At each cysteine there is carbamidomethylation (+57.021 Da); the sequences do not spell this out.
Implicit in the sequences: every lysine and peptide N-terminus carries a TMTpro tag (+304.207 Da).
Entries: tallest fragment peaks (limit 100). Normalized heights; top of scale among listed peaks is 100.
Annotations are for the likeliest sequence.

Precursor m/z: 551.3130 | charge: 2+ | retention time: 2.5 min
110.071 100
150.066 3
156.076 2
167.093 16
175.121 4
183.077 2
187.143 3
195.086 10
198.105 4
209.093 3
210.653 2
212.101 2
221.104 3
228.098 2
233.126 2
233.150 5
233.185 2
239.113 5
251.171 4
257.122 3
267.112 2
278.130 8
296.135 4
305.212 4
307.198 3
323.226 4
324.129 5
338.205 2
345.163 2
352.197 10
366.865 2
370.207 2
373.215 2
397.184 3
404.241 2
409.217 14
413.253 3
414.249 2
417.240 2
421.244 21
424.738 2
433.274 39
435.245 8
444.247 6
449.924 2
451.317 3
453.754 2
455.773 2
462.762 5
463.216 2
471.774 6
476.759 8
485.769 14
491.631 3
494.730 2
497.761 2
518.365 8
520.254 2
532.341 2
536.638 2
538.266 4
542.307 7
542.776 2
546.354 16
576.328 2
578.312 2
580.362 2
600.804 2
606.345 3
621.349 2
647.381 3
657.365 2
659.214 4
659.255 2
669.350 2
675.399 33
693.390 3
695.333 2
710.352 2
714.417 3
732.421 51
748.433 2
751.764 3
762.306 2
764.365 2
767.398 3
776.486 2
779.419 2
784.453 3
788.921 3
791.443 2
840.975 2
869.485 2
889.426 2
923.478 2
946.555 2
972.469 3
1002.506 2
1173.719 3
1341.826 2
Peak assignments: 233.150 [y2 +TI]; 370.207 [y3 +H]; 669.350 [y6 +IEG]; 433.274 [b1 +Q]; 546.354 [b2 +I]; 675.399 [b3 +E]; 732.421 [b4 +G]; 869.485 [b5 +H]; 435.245 [b5^2]; 485.769 [b6^2 +T]; 352.197 [y3-18]; 409.217 [y4-18]; 538.266 [y5-18]; 714.417 [b4-18]; 476.759 [b6-18^2]; 518.365 [a2]; 542.307 [prec-18^2]; 167.093 [int(GH-28)]; 195.086 [int(GH)]; 221.104 [int(HT-18)]; 239.113 [int(HT)]; 296.135 [int(GHT)]; 324.129 [int(EGH)]; 110.071 [imm(H)]; 305.212 [intact tag]
Suggested sequence: QIEGHTI (probable)
Formula: C42[13C]7H81N11[15N]2O15; Precursor error: -3.3 ppm; Intensity explained: 64%; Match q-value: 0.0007; From protein: NADH dehydrogenase [ubiquinone] flavoprotein 1, mitochondrial (NDUFV1, P49821); Residues: 418-424; Protein's organism: Homo sapiens; Neutral mass: 1100.611 Da; Order not shown by the fragments: none

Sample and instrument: The analysed material came from Homo sapiens. The digesting enzyme was trypsin. The fragmentation method was HCD, and the measurements were made on Orbitrap Astral.